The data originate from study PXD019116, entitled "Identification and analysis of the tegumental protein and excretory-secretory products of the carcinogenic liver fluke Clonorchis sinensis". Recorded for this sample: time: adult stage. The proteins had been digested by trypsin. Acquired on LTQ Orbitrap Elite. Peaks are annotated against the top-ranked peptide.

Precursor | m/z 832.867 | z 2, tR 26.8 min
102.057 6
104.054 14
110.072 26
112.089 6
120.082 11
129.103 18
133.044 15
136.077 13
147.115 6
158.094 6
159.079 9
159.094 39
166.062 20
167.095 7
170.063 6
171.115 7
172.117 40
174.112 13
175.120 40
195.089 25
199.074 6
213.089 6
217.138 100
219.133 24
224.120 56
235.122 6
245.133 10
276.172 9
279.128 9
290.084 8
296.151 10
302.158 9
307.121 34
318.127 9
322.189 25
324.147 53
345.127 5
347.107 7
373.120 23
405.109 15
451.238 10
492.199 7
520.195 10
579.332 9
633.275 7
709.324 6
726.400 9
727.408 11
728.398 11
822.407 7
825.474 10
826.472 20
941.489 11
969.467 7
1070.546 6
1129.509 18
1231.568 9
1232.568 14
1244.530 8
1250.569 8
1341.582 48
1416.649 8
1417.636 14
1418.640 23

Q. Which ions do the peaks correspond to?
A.
- y1, 175.12
- y5, 709.32
- y6, 822.41
- y7, 969.47
- y8, 1129.51
- y9, 1244.53
- y10, 1341.58
- b2, 324.15
- y1-NH3, 158.09
- y2-NH3, 318.13
- a2, 296.15
- internal PDC[Carbamidomethyl], 373.12
- internal PDC[Carbamidomethyl]FL, 633.28
- imm H, 110.07
- imm R-NH3, 112.09
- imm F, 120.08
- imm C(cam), 133.04
- imm W, 159.09

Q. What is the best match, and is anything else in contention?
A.
#1 WHPDC[Carbamidomethyl]FLC[Carbamidomethyl]TIC[Carbamidomethyl]R | 99%

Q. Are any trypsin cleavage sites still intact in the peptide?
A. None.

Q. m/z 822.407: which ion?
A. The signal at m/z 822.407 corresponds to y6, namely the last 6 residues (LCTICR), charge 1+.

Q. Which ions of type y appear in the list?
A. y1, y5, y6, y7, y8, y9 and y10.

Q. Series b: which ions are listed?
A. b2.